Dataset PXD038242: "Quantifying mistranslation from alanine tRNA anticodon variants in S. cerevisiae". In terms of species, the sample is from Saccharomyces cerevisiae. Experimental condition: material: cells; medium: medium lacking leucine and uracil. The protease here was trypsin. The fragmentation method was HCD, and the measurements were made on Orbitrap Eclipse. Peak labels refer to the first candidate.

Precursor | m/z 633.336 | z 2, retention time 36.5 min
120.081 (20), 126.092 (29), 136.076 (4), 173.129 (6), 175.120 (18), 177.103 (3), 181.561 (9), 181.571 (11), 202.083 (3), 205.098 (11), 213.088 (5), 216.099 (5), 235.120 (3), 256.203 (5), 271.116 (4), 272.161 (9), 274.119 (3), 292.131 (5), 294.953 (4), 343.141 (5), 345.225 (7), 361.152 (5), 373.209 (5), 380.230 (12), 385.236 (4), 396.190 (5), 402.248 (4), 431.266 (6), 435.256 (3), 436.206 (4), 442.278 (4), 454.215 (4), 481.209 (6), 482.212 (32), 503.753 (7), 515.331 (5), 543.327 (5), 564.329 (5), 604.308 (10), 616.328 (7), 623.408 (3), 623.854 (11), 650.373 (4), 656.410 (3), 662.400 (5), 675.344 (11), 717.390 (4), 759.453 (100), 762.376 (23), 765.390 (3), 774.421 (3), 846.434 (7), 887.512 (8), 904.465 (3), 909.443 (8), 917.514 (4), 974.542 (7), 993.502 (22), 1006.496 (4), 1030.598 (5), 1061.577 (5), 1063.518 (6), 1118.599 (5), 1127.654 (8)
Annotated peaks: 120.081 (immonium F), 126.092 (immonium K(ac)-NH3), 175.120 (y1), 177.103 (a2), 205.098 (b2), 274.119 (b3-H2O), 292.131 (b3), 345.225 (y2), 361.152 (b4-H2O), 380.230 (y5²⁺), 515.331 (y3), 662.400 (y4), 759.453 (y5), 887.512 (y6), 974.542 (y7), 1061.577 (y8), 1118.599 (y9)
Proposed sequence: FGSSQPFK[+42.0106]K[+42.0106]R
Assignment confidence: 0.90
Modifications: acetylation on K8 and acetylation on K9 | Elemental formula: C58H88N16O16 | Theoretical neutral mass: 1264.6564 Da | Explained intensity: 43% | Bond coverage: 9 of 9 | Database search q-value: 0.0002 | Source protein: Cleavage factor two protein 2 (CFT2, Q12102) | Position in protein: 217-226 | Taxon: Saccharomyces cerevisiae | Order not shown by the fragments: none